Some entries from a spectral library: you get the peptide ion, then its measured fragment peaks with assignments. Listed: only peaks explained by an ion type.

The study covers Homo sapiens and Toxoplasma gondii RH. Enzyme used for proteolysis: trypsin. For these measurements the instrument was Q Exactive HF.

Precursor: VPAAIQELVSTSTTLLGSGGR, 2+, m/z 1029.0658
* 175.119[4] "y1"
* 197.129[3] "b2"
* 215.140[2] "internal TL"
* 240.135[4] "internal PAA"
* 242.150[4] "internal IQ"
* 243.135[2] "internal EL"
* 268.165[3] "b3"
* 339.203[8] "b4"
* 353.221[4] "internal PAAI"
* 452.292[6] "b5"
* 481.275[6] "internal PAAIQ"
* 546.304[8] "y6"
* 709.374[12] "b7"
* 1049.556[36] "y11"
* 1136.586[100] "y12"
* 1235.661[67] "y13"
* 1477.778[48] "y15"
Confidence: 99%